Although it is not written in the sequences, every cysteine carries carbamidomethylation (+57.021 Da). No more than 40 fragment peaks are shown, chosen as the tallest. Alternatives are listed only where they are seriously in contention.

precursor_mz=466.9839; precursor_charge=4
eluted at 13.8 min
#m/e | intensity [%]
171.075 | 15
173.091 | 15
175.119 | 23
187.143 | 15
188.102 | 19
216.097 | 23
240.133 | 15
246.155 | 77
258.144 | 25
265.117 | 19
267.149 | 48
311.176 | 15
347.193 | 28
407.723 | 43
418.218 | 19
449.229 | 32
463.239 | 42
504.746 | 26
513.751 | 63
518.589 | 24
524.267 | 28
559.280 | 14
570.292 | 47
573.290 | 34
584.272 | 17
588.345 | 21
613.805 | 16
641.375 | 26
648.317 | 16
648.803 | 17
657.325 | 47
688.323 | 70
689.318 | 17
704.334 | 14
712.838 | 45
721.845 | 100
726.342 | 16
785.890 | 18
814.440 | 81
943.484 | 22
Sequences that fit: {"FFKESSLEERQHAEK": "99%"}
Chemical formula: C82H125N23O27 | Backbone bonds with an ion: 9 of 14 | Protein: Ferritin (LOC104245688, A0A1U7Y688)
Identified fragments: 721.845 (y12++); 513.751 (y8++); 267.149 (a2+); 657.325 (y11++); 570.292 (y9++); 712.838 (y12-H2O++); 573.290 (y14+++); 449.229 (y7++); 524.267 (y13+++); 347.193 (y3+); 504.746 (y8-H2O++); 258.144 (y2-H2O+); 785.890 (y13++); 648.803 (y11-NH3++); 648.317 (y11-H2O++); 726.342 (b6+); 613.805 (y10++)

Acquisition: The sample was sourced from Nicotiana benthamiana. Recorded for this sample: material: leaf; treatment: AZD-8055 (TOR inhibitor); dose: 10 µM. The protein sample was treated with trypsin for digestion. Setup: Q Exactive, HCD.